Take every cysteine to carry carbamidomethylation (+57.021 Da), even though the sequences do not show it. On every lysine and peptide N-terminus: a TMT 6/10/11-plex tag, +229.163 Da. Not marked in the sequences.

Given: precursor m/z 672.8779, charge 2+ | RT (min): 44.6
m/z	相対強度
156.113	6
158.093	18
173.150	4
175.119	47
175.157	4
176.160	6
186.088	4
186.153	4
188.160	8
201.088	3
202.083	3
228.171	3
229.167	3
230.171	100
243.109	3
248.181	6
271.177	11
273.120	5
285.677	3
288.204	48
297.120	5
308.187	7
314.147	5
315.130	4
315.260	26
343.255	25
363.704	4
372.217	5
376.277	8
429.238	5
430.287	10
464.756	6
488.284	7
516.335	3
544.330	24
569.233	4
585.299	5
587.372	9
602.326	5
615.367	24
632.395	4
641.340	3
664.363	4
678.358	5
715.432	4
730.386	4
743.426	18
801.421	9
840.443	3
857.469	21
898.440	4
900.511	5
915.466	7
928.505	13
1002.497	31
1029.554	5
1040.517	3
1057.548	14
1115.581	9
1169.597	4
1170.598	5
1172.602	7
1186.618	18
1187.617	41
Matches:
  ISNAQNAELR (very strong, 99%)
Modified residues: only the fixed ones
Formula: C53[13C]4H98N17[15N]O19
Matched intensity: 75%
Bond coverage: 9 of 9
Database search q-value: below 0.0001
Order not fixed by the main ion series: none
Matched peaks: 230.171 -> tag ion | 288.204 -> y2 | 175.119 -> y1 | 1002.497 -> y9 | 315.260 -> a1 | 343.255 -> b1 | 615.367 -> b4 | 544.330 -> b3 | 857.469 -> b6 | 743.426 -> b5 | 158.093 -> y1-NH3 | 1057.548 -> b8 | 928.505 -> b7 | 271.177 -> y2-NH3 | 430.287 -> b2 | 801.421 -> y7 | 587.372 -> a4 | 488.284 -> y4 | 915.466 -> y8 | 585.299 -> y5-NH3 | 602.326 -> y5 | 273.120 -> internal SNA | 297.120 -> internal NAE-H2O | 900.511 -> a7 | 314.147 -> internal NAQ | 1029.554 -> a8 | 898.440 -> y8-NH3 | 186.088 -> internal NA | 315.130 -> internal NAE | 730.386 -> y6 | 715.432 -> a5 | 664.363 -> p-NH3++ | 243.109 -> internal QN | 1040.517 -> b8-NH3 | 840.443 -> b6-NH3 | 202.083 -> internal SN | 516.335 -> a3 | 201.088 -> internal AE

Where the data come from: Sample species: Mus musculus. Protease used: trypsin. Acquisition instrument: Orbitrap Fusion Lumos.